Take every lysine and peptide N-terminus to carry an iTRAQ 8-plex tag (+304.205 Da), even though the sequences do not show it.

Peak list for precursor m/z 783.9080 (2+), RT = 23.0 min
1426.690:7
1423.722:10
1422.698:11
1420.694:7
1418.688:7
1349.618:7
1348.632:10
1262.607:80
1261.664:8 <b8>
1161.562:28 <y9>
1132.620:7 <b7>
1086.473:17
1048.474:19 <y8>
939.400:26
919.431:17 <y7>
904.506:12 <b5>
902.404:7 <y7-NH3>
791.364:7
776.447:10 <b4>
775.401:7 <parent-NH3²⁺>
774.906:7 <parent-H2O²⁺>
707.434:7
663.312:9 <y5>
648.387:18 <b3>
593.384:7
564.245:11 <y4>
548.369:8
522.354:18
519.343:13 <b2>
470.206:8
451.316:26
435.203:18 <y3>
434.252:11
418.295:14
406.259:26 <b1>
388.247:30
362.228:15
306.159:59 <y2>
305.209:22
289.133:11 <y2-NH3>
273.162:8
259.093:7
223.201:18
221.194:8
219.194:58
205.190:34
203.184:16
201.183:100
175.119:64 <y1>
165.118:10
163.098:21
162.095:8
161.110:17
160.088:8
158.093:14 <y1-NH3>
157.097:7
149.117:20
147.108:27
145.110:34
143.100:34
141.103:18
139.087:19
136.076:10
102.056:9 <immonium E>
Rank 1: TLEQQVEEMR
Reliability: 99%
Molecular formula: C58[13C]7H111N18[15N]O23S; Monoisotopic mass: 1565.8026 Da; Precursor mass error: -0.7 ppm; Matched intensity: 31%; Bond coverage: 9 of 9; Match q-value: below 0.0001; Observed mass: 1565.801 Da; Residues the ladder does not order: none

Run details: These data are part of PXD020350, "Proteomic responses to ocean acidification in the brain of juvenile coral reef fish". Species of origin: Acanthochromis polyacanthus. Recorded for this sample: material: whole brain; time: juvenile, 5 weeks old; extract: protein, tryptic peptides, SCX fractionated; mixed channels: control and elevated CO2 (short-term, long-term, inter-generational) for sensitive and tolerant parental phenotypes. The protease here was trypsin. These spectra were measured on Q Exactive HF.